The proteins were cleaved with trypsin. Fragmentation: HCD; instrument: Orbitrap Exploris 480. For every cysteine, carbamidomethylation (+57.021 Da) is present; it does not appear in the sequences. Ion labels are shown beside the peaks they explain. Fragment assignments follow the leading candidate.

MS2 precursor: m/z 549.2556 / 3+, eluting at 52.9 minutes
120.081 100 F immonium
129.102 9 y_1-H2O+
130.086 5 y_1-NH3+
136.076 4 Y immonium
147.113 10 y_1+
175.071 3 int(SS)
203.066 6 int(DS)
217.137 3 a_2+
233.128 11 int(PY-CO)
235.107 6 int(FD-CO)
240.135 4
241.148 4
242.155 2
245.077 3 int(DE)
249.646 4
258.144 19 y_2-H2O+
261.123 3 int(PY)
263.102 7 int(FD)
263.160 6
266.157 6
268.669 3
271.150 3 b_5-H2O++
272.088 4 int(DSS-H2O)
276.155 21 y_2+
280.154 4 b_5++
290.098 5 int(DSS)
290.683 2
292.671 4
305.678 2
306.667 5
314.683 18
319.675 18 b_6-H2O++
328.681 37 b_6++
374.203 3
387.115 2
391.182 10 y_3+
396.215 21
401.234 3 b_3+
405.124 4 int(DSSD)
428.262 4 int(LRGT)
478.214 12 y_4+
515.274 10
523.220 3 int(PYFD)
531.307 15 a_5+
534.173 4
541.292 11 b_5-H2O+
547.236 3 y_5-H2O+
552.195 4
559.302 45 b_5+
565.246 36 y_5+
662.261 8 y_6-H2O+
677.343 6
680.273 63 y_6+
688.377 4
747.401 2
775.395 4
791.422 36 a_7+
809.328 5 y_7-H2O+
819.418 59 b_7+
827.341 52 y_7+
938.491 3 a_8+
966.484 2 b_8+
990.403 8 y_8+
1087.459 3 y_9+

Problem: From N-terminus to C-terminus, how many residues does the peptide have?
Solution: Residues: 14.

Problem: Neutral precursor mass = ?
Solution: 1644.745 Da, where the mass equals 3 times (m/z − 1.00728).

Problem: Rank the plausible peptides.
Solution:
* MLRGTPYFDSSDEK | 99%

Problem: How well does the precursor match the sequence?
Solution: Calculation gives m/z 549.2557, hence an error of -0.2 ppm.